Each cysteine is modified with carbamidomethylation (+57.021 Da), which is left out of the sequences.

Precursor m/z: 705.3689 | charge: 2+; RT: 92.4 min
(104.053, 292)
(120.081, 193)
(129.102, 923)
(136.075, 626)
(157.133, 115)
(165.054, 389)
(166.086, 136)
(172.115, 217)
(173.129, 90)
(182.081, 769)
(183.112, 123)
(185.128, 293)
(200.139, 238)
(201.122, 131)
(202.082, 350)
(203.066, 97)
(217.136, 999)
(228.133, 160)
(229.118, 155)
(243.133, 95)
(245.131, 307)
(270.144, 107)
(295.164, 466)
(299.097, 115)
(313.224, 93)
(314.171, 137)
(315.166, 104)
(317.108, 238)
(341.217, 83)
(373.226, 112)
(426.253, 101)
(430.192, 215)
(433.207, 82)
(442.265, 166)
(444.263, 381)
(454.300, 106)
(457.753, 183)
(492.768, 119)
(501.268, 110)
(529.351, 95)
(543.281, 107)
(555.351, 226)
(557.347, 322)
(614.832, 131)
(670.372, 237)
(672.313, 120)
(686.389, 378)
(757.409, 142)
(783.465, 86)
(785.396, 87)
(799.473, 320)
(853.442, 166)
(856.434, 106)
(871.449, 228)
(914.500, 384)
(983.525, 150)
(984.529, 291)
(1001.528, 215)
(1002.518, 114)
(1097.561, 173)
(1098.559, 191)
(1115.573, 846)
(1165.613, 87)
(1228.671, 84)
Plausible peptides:
* MIKALELDSNLY | 0.99
Mods: none | Theoretical neutral mass: 1408.7272 Da | Error: -2.8 ppm | Explained intensity: 69% | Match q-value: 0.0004 | Protein match: Myosin-9 (MYH9, P35579) | Protein positions: 743-754 | Residues whose order the peaks leave open: M1-I2
Peak labels:
(104.053, 292) [immonium M]
(120.081, 193) [n/a]
(129.102, 923) [n/a]
(136.075, 626) [immonium Y]
(157.133, 115) [AL-CO internal]
(165.054, 389) [n/a]
(166.086, 136) [n/a]
(172.115, 217) [n/a]
(173.129, 90) [n/a]
(182.081, 769) [y1]
(183.112, 123) [n/a]
(185.128, 293) [AL internal]
(200.139, 238) [KA internal]
(201.122, 131) [LD-CO internal]
(202.082, 350) [SN internal]
(203.066, 97) [DS internal]
(217.136, 999) [a2]
(228.133, 160) [NL internal]
(229.118, 155) [LD internal]
(243.133, 95) [LE internal]
(245.131, 307) [b2]
(270.144, 107) [n/a]
(295.164, 466) [y2]
(299.097, 115) [DSN-H2O internal]
(313.224, 93) [IKA internal]
(314.171, 137) [ALE internal]
(315.166, 104) [SNL internal]
(317.108, 238) [DSN internal]
(341.217, 83) [n/a]
(373.226, 112) [b3]
(426.253, 101) [b4-H2O]
(430.192, 215) [LDSN internal]
(433.207, 82) [n/a]
(442.265, 166) [KALE internal]
(444.263, 381) [b4]
(454.300, 106) [n/a]
(457.753, 183) [b8 2+]
(492.768, 119) [n/a]
(501.268, 110) [b9 2+]
(529.351, 95) [a5]
(543.281, 107) [n/a]
(555.351, 226) [n/a]
(557.347, 322) [b5]
(614.832, 131) [b11 2+]
(670.372, 237) [n/a]
(672.313, 120) [n/a]
(686.389, 378) [b6]
(757.409, 142) [n/a]
(783.465, 86) [n/a]
(785.396, 87) [n/a]
(799.473, 320) [b7]
(853.442, 166) [n/a]
(856.434, 106) [n/a]
(871.449, 228) [n/a]
(914.500, 384) [b8]
(983.525, 150) [b9-H2O]
(984.529, 291) [n/a]
(1001.528, 215) [b9]
(1002.518, 114) [n/a]
(1097.561, 173) [b10-H2O]
(1098.559, 191) [b10-H2O iso1]
(1115.573, 846) [b10]
(1165.613, 87) [y10]
(1228.671, 84) [n/a]

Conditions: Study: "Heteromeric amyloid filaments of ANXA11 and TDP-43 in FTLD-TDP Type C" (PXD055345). The sample analysed here came from Homo sapiens. For digestion, chymotrypsin was used. Mass spectrometer Q Exactive Plus, fragmentation HCD.